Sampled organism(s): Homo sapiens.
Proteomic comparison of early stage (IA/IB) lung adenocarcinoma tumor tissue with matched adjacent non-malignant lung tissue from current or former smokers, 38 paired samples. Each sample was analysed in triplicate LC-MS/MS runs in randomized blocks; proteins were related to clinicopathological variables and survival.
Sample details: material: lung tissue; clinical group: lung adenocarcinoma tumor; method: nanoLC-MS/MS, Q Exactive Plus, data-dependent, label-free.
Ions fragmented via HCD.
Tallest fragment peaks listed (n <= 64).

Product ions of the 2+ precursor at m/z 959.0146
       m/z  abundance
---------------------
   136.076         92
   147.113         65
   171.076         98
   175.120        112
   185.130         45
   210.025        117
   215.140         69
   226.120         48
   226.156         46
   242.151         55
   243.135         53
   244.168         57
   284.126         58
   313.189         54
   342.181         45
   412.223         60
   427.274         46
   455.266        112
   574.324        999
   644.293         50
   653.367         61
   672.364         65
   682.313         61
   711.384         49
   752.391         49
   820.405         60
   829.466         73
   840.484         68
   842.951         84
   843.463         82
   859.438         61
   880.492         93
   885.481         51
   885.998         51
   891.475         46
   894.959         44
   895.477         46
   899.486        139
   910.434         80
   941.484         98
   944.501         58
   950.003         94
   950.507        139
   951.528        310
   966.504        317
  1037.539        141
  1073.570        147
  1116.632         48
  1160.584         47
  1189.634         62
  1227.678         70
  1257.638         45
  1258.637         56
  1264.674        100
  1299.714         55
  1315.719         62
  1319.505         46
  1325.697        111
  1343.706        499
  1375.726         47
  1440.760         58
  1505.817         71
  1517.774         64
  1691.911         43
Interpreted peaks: {"574.32": "y5", "711.38": "y6 +H", "966.50": "y9 +PGT", "1037.54": "y10 +A", "1264.67": "y12 +NL", "1505.82": "y14 +LQ", "894.96": "y17++ +PAD", "226.16": "b2 +KP", "412.22": "b4 +AD", "653.37": "b6 +LQ", "880.49": "b8 +NL", "951.53": "b9 +A", "1343.71": "b13", "672.36": "b13++", "1440.76": "b14 +P", "842.95": "b16++ +PF", "899.49": "b17++ +I", "215.14": "y2-H2O", "1375.73": "y13-NH3", "1189.63": "b12-NH3", "1325.70": "b13-H2O", "1315.72": "a13", "950.00": "precursor-H2O++", "950.51": "precursor-NH3++", "185.13": "internal-LA", "226.12": "internal-APG", "242.15": "internal-LQ", "284.13": "internal-PAD", "342.18": "internal-PPF", "455.27": "internal-PPFI"}
What it could be:
  KPADLQNLAPGTHPPFIT, near certain
Modified residues: none; Formula: C88H137N23O25; Theoretical neutral mass: 1916.0156 Da; Share of listed intensity explained: 65%; Cleavages seen: 11 of 17; Species: Homo sapiens